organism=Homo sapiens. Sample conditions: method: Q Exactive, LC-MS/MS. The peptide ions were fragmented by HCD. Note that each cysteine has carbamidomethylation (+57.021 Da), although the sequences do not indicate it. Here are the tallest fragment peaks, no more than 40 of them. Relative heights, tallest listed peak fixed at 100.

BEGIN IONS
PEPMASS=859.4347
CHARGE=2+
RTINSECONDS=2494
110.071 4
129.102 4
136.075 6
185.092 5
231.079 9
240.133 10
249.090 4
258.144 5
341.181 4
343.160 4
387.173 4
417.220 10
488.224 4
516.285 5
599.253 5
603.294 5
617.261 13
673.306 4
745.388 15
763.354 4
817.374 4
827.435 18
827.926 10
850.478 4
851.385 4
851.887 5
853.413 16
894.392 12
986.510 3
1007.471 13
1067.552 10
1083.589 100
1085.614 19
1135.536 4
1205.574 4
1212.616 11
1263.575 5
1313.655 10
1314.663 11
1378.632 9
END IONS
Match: GSIM[Oxidation]TEPQITQVNQR (0.99)
Modifications: oxidation on M4 | Calculated mass: 1716.8465 Da | Mass error: +4.9 ppm | Share of listed intensity explained: 55% | Protein match: Peroxisomal acyl-coenzyme A oxidase 1 (ACOX1, Q15067) | Location: 577-591 | Precursor neutral mass: 1716.855 Da | Order taken from the database: G1-I3, Q8-I9, T10-Q11, N13-R15
Peaks accounted for: 1083.59 y9 | 745.39 y6 | 617.26 b6-18 | 1212.62 y10 | 1314.66 y11 isotope | 1313.66 y11 | 417.22 y3 | 240.13 b3-18 | 231.08 M[Oxidation]T-18 internal | 258.14 b3 | 516.29 y4 | 387.17 b4-18 | 249.09 M[Oxidation]T internal | 488.22 b5-18 | 341.18 b4-64 | 986.51 y8